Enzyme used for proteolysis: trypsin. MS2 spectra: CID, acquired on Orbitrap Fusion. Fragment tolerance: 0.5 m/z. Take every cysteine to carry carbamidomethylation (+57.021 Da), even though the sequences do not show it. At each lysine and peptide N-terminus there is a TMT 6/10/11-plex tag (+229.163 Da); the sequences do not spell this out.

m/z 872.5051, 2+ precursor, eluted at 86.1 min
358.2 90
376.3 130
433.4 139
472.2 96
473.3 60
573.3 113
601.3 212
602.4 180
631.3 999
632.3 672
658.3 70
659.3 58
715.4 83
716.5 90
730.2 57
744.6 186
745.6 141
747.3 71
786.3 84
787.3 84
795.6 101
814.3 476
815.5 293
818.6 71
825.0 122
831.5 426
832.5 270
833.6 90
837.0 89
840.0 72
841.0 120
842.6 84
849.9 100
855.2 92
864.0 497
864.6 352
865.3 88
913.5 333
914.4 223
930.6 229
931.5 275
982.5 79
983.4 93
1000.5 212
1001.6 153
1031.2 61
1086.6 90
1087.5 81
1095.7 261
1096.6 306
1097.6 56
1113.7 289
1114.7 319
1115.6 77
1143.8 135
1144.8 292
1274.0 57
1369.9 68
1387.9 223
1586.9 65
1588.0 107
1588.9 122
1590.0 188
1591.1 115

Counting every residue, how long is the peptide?
The peptide has 13 residues.

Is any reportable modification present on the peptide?
No.

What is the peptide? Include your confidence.
QNEGGVVSLPTGK - 99%

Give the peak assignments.
631.3 y4, 864.0 precursor-H2O(2+), 814.3 b6, 831.5 y6, 913.5 b7, 1096.6 b9-NH3, 1113.7 b9, 832.5 y6+i, 930.6 y7, 914.4 b7+i, 1000.5 b8, 601.3 b3, 744.6 y5, 1001.6 b8+i, 433.4 y2, 376.3 y1, 573.3 a3, 472.2 b2, 983.4 b8-NH3, 358.2 b1, 1086.6 y9, 715.4 b5, 982.5 b8-H2O, 658.3 b4, 1097.6 b9-NH3+i

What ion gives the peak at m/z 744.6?
m/z 744.6 is assigned as y5, that is, the last 5 residues (LPTGK), charge 1+.

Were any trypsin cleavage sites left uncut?
There are none.